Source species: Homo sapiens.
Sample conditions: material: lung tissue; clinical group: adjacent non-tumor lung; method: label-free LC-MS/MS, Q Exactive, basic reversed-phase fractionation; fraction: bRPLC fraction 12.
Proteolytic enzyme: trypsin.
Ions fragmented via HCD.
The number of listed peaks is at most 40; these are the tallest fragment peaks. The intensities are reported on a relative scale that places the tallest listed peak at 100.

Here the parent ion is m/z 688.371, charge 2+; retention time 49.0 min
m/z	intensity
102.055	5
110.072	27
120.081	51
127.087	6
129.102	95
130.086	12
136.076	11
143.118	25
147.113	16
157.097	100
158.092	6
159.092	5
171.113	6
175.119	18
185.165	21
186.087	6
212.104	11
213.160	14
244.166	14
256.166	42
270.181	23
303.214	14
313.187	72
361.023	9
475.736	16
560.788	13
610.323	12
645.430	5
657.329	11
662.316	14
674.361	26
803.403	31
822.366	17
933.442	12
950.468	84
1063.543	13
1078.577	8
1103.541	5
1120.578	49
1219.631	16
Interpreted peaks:
ion	m/z
imm E	102.055
imm F	120.081
a(1)	129.102
y(1)-17	130.086
int. GI-28	143.118
y(1)	147.113
b(1)	157.097
int. GI	171.113
b(2)	256.166
int. VGI	270.181
y(2)	303.214
b(3)	313.187
y(7)(2+)	475.736
y(9)(2+)	560.788
y(10)(2+)	610.323
y(5)-17	657.329
y(5)	674.361
y(6)	803.403
y(7)-17	933.442
y(7)	950.468
y(8)	1063.543
y(9)-17	1103.541
y(9)	1120.578
y(10)	1219.631
Match: [+43.0058]-LVGIFENQERK
Assignment confidence: 0.99
Other candidates: -
Modified residues: carbamylation on the N-terminus | Calculated monoisotopic mass: 1374.7256 Da | Intensity explained: 80% | Bonds covered: 8 of 10 | From protein: Diphosphoinositol polyphosphate phosphohydrolase 1 (NUDT3, O95989) | Residues: 80-90 | Precursor neutral mass: 1374.727 Da | Stretches of unproven order: N7-E9